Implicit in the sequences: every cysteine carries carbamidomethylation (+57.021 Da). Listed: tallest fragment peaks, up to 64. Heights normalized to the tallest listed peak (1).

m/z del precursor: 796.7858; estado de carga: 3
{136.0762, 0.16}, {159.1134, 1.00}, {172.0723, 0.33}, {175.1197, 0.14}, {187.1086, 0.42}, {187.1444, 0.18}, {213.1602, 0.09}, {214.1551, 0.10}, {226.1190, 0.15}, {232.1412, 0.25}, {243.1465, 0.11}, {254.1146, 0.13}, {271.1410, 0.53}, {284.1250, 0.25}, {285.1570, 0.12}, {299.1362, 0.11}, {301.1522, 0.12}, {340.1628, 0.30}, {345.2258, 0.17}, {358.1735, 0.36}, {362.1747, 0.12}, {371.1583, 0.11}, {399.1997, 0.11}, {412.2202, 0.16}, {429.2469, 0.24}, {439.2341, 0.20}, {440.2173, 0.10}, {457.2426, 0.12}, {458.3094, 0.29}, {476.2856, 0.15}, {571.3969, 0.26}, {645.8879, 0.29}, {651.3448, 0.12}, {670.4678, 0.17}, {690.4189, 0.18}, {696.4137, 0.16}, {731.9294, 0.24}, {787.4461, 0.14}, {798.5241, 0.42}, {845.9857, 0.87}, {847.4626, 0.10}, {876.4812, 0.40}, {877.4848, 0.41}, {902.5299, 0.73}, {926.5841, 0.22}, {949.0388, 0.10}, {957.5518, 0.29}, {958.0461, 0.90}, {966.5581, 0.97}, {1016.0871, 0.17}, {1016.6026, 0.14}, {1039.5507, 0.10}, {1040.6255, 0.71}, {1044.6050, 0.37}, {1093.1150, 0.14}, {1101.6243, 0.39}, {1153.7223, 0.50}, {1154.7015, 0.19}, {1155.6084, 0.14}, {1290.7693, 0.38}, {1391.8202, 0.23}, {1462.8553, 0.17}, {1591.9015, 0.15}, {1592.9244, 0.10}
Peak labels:
- y1 +R, 175.1197
- y2 +G, 232.1412
- y3 +L, 345.2258
- y4 +L, 458.3094
- y5 +I, 571.3969
- y6 +V, 670.4678
- y8 +GA, 798.5241
- y9 +Q, 926.5841
- y10 +N, 1040.6255
- y12 +HL, 1290.7693
- y12++, 645.8879
- y13 +T, 1391.8202
- y13++, 696.4137
- y14 +A, 1462.8553
- y14++, 731.9294
- y15 +E, 1591.9015
- y16++ +V, 845.9857
- y17++ +I, 902.5299
- y18++ +Q, 966.5581
- y19++ +V, 1016.0871
- y20++ +G, 1044.6050
- y21++ +N, 1101.6243
- b2 +SV, 187.1086
- b3 +N, 301.1522
- b4 +G, 358.1735
- b5 +V, 457.2426
- y15-H2O++, 787.4461
- y18-H2O++, 957.5518
- y18-NH3++, 958.0461
- y21-NH3++, 1093.1150
- b3-NH3, 284.1250
- b4-H2O, 340.1628
- b5-H2O, 439.2341
- b5-NH3, 440.2173
- a2, 159.1134
- a5, 429.2469
- internal NG, 172.0723
- internal IV, 213.1602
- internal VNG, 271.1410
- internal GVQ, 285.1570
- internal NGVQ, 399.1997
Peptide candidates:
* SVNGVQIVEATHLNQGAVILLGR (0.99)
Mods: none
Precursor error: +3.0 ppm
Bond coverage: 19 of 22
Protein match: Kinesin-like protein KIF16B (KIF16B, Q96L93)
Residues: 523-545
Neutral mass: 2387.336 Da

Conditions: Sample: Homo sapiens. Acquired with HCD fragmentation.